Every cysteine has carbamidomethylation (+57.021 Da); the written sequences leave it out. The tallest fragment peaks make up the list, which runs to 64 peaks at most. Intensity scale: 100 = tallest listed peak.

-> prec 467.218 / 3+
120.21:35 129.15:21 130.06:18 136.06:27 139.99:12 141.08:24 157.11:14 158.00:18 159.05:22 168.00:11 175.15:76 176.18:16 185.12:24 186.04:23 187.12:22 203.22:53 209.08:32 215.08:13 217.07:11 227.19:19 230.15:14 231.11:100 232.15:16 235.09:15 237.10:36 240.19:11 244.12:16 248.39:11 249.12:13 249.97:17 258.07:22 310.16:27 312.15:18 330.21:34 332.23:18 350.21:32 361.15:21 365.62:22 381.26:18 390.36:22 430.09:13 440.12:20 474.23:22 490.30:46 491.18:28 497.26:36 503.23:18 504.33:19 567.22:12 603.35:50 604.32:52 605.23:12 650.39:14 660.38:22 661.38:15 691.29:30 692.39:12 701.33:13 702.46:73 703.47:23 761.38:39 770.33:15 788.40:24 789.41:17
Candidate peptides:
#1 QFTDFTGYQHR - 99%
Modifications: none
Elemental formula: C63H86N18O19
Calculated monoisotopic mass: 1398.6317 Da
Cleavages seen: 6 of 10
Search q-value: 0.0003
Protein match: UDP-galactopyranose mutase (glf, I7GAR6)
Protein positions: 89-99
Residues whose order the peaks leave open: Q1-F5
Annotated peaks: y1 = 175.15; b10-H2O(2+) = 604.32; y4 = 603.35; y6 = 761.38; F immonium = 120.21; Y immonium = 136.06; y5 = 660.38; b4-H2O = 474.23; y3 = 440.12; y6(2+) = 381.26; y2 = 312.15

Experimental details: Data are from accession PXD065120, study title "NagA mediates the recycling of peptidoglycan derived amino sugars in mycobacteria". Sample organism: Mycolicibacterium smegmatis. Recorded for this sample: material: whole cells; medium: Middlebrook 7H9; time: mid-exponential phase (OD600 0.8); genotype: wild type. Proteins were proteolysed with trypsin. Spectra were acquired on Orbitrap Fusion. Fragments were measured at unit resolution, so match them within 0.5 m/z.